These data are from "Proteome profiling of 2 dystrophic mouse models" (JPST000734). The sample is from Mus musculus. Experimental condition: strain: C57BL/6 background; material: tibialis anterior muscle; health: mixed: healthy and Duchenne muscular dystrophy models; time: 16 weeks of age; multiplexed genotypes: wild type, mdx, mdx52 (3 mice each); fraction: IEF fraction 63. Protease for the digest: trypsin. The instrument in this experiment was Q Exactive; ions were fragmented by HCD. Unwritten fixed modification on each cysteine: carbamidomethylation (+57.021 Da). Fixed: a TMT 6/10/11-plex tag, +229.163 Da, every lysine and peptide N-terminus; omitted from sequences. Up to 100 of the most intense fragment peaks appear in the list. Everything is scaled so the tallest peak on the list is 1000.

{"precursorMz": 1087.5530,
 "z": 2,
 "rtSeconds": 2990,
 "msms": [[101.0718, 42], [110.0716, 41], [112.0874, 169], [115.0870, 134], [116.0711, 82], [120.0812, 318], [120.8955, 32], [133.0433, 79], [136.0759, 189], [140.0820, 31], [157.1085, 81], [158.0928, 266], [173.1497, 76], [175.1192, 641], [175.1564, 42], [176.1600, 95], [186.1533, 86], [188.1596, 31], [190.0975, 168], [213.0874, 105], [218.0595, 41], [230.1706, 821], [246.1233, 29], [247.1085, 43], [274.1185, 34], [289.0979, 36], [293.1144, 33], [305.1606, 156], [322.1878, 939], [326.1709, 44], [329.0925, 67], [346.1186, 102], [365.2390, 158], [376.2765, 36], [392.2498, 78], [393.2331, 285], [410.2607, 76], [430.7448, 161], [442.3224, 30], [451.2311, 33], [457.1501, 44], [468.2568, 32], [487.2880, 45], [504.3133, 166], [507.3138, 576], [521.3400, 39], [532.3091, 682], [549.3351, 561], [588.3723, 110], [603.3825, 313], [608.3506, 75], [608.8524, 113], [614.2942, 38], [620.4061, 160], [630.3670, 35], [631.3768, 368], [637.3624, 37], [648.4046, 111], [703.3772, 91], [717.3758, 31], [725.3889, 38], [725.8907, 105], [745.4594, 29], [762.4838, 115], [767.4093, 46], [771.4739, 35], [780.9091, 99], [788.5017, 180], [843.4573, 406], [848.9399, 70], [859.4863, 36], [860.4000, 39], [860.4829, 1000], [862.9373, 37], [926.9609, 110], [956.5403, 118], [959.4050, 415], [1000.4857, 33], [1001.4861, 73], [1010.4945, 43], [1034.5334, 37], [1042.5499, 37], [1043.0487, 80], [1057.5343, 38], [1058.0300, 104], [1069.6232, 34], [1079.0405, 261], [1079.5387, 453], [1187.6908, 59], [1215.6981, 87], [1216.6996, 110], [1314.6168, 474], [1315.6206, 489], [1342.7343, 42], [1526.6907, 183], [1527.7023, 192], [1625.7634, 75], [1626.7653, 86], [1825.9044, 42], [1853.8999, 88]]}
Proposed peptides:
1. YRVPDLLEGCQYEFR	99%
Elemental formula: C95[13C]4H149N24[15N]O28S | Calculated mass: 2173.0829 Da | Precursor error: +3.9 ppm | Share of listed intensity explained: 72% | Bonds covered: 10 of 14 | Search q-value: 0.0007 | Observed mass: 2173.091 Da | Residues the ladder does not order: L6-E8, G9-Q11
Assignments:
m/z 175.1192: y1
m/z 322.1878: y2
m/z 451.2311: y3
m/z 614.2942: y4
m/z 959.4050: y7
m/z 1314.6168: y10
m/z 1526.6907: y12
m/z 1625.7634: y13
m/z 393.2331: b1
m/z 549.3351: b2
m/z 648.4046: b3
m/z 745.4594: b4
m/z 860.4829: b5
m/z 1215.6981: b8
m/z 608.3506: b8(2+)
m/z 780.9091: b11(2+)
m/z 926.9609: b13(2+)
m/z 1000.4857: b14(2+)
m/z 157.1085: y1-H2O
m/z 158.0928: y1-NH3
m/z 305.1606: y2-NH3
m/z 532.3091: b2-NH3
m/z 631.3768: b3-NH3
m/z 843.4573: b5-NH3
m/z 956.5403: b6-NH3
m/z 1069.6232: b7-NH3
m/z 365.2390: a1
m/z 521.3400: a2
m/z 620.4061: a3
m/z 1079.0405: precursor-NH3(2+)
m/z 213.0874: PD internal
m/z 218.0595: GC internal
m/z 289.0979: CQ internal
m/z 293.1144: YE internal
m/z 326.1709: PDL internal
m/z 346.1186: GCQ internal
m/z 468.2568: RVPD internal
m/z 101.0718: imm. Q
m/z 112.0874: imm. R-NH3
m/z 120.0812: imm. F
m/z 133.0433: imm. C(cam)
m/z 136.0759: imm. Y
m/z 230.1706: whole tag
m/z 1079.5387: precursor-NH3(2+) iso1
m/z 1216.6996: b8 iso1
m/z 1315.6206: y10 iso1
m/z 1527.7023: y12 iso1
m/z 1626.7653: y13 iso1